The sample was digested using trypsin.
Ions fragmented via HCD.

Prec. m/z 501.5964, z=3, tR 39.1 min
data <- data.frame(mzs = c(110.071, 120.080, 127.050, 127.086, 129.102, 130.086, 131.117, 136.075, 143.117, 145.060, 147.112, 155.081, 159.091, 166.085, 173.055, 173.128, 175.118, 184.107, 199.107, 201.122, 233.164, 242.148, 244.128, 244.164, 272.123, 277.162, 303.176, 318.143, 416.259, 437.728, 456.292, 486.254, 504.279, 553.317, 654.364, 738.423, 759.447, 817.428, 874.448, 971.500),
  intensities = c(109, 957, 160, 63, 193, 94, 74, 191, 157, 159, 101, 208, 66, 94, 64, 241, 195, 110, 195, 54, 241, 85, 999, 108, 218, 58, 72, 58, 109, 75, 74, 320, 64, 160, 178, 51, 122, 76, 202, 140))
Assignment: (+57.02)-DVLFPGYTHLQR
How sure: very likely, 90%
Chemical formula: C69H103N19O19
Calculated monoisotopic mass: 1501.7678 Da
Precursor mass error: -0.3 ppm
Explained intensity: 68%
Bonds covered: 10 of 11
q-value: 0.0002
Observed mass: 1501.767 Da
Residues the ladder does not order: L3-F4
Fragment ions: 175.118 is y1 +R; 303.176 is y2 +Q; 416.259 is y3 +L; 553.317 is y4 +H; 277.162 is y4(2+); 654.364 is y5 +T; 817.428 is y6 +Y; 874.448 is y7 +G; 437.728 is y7(2+); 971.500 is y8 +P; 486.254 is y8(2+); 173.055 is b1 +(+57.02)-D; 272.123 is b2 +V; 145.060 is a1; 244.128 is a2; 127.086 is internal PG-28; 155.081 is internal PG; 242.148 is internal LQ; 318.143 is internal PGY; 110.071 is Imm-H; 120.080 is Imm-F; 136.075 is Imm-Y